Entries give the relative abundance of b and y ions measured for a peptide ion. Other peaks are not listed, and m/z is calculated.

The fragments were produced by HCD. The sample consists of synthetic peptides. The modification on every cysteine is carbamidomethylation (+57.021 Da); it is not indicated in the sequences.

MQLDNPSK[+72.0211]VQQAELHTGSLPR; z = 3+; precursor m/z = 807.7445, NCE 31
[175.12, 21] <y1>
[236.65, 1] <y4++>
[260.11, 100] <b2>
[272.17, 21] <y2>
[373.19, 14] <b3>
[384.21, 4] <y7++>
[472.29, 7] <y4>
[488.22, 12] <b4>
[493.73, 2] <b8++>
[505.27, 3] <y9++>
[529.31, 17] <y5>
[540.79, 1] <y10++>
[543.27, 1] <b9++>
[602.26, 3] <b5>
[604.82, 2] <y11++>
[630.36, 21] <y6>
[668.85, 8] <y12++>
[699.31, 1] <b6>
[706.85, 1] <b12++>
[718.39, 12] <y13++>
[767.42, 24] <y7>
[818.44, 11] <y14++>
[861.96, 7] <y15++>
[880.50, 20] <y8>
[910.49, 70] <y16++>
[967.51, 20] <y17++>
[986.46, 5] <b8>
[1009.54, 10] <y9>
[1025.02, 11] <y18++>
[1080.58, 21] <y10>
[1081.56, 36] <y19++>
[1085.53, 2] <b9>
[1208.64, 13] <y11>
[1213.59, 2] <b10>
[1336.70, 23] <y12>
[1435.77, 12] <y13>
[1635.88, 2] <y14>
[1722.91, 1] <y15>

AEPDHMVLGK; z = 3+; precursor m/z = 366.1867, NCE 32
[147.11, 30] <y1>
[201.09, 100] <b2>
[204.13, 25] <y2>
[317.22, 14] <y3>
[342.70, 20] <y6++>
[390.67, 1] <b7++>
[400.21, 12] <y7++>
[447.21, 1] <b8++>
[448.74, 95] <y8++>
[547.33, 13] <y5>
[681.27, 1] <b6>
[684.39, 15] <y6>
[799.41, 12] <y7>

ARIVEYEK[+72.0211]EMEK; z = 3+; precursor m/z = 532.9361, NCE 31
[147.11, 73] <y1>
[228.15, 10] <b2>
[276.16, 9] <y2>
[341.23, 20] <b3>
[366.71, 1] <b6++>
[368.68, 15] <y5++>
[407.20, 16] <y3>
[431.23, 1] <b7++>
[440.30, 30] <b4>
[514.73, 10] <y7++>
[536.24, 35] <y4>
[569.34, 100] <b5>
[732.40, 35] <b6>
[736.35, 72] <y5>
[861.45, 13] <b7>
[865.40, 22] <y6>
[1028.46, 7] <y7>
[1061.56, 3] <b8>
[1190.61, 7] <b9>

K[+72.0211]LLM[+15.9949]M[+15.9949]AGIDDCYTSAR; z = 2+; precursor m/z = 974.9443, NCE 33
[175.12, 92] <y1>
[314.21, 97] <b2>
[333.19, 36] <y3>
[427.29, 100] <b3>
[1157.49, 76] <y10>
[1515.65, 78] <b12>

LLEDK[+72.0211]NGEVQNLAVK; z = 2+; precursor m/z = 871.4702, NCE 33
[147.11, 85] <y1>
[227.18, 74] <b2>
[246.18, 32] <y2>
[317.22, 57] <y3>
[356.22, 13] <b3>
[430.30, 27] <y4>
[471.24, 14] <b4>
[544.35, 39] <y5>
[671.36, 11] <b5>
[672.40, 63] <y6>
[771.47, 63] <y7>
[900.51, 19] <y8>
[957.54, 98] <y9>
[1070.54, 17] <b9>
[1071.58, 100] <y10>
[1198.59, 10] <b10>
[1271.70, 29] <y11>
[1386.72, 50] <y12>
[1515.76, 42] <y13>

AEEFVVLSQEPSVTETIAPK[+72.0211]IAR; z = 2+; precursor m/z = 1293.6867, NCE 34
[175.12, 34] <y1>
[201.09, 22] <b2>
[330.13, 23] <b3>
[477.20, 24] <b4>
[576.27, 27] <b5>
[656.41, 40] <y5>
[675.33, 12] <b6>
[727.45, 29] <y6>
[1132.55, 13] <b10>
[1171.67, 21] <y10>
[1454.82, 100] <y13>
[1583.86, 26] <y14>
[1798.95, 23] <y16>

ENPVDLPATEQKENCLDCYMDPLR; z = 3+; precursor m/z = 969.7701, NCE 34
[175.12, 100] <y1>
[244.09, 12] <b2>
[288.20, 20] <y2>
[341.15, 17] <b3>
[440.21, 13] <b4>
[631.32, 32] <y5>
[783.38, 13] <b14++>
[977.45, 37] <b17++>
[1066.51, 42] <b10>

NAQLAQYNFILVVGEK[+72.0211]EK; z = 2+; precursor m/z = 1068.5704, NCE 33
[147.11, 17] <y1>
[186.09, 21] <b2>
[276.16, 6] <y2>
[314.15, 100] <b3>
[427.23, 35] <b4>
[476.27, 27] <y3>
[498.27, 20] <b5>
[605.31, 11] <y4>
[626.33, 7] <b6>
[662.34, 99] <y5>
[761.40, 84] <y6>
[789.39, 10] <b7>
[860.47, 38] <y7>
[973.56, 50] <y8>
[1050.50, 6] <b9>
[1086.64, 29] <y9>
[1233.71, 21] <y10>
[1347.75, 34] <y11>
[1510.82, 34] <y12>
[1638.87, 18] <y13>
[1709.91, 25] <y14>
[1822.99, 7] <y15>

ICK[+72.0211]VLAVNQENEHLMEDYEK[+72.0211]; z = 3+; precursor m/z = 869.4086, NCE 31
[110.07, 33] <y1++>
[219.13, 8] <y1>
[343.70, 1] <b5++>
[511.24, 12] <y3>
[568.75, 7] <y8++>
[614.32, 3] <b10++>
[626.27, 50] <y4>
[633.27, 3] <y9++>
[690.29, 4] <y10++>
[754.81, 14] <y11++>
[755.31, 52] <y5>
[757.43, 4] <b6>
[818.84, 15] <y12++>
[875.86, 64] <y13++>
[886.35, 35] <y6>
[925.40, 49] <y14++>
[960.92, 84] <y15++>
[999.43, 21] <y7>
[1017.46, 100] <y16++>
[1048.49, 7] <b17++>
[1066.99, 42] <y17++>
[1130.02, 2] <b18++>
[1136.49, 16] <y8>
[1167.05, 30] <y18++>
[1265.54, 7] <y9>
[1379.58, 39] <y10>
[1508.62, 20] <y11>
[1636.68, 1] <y12>
[1750.72, 7] <y13>
[1849.79, 7] <y14>
[1920.83, 1] <y15>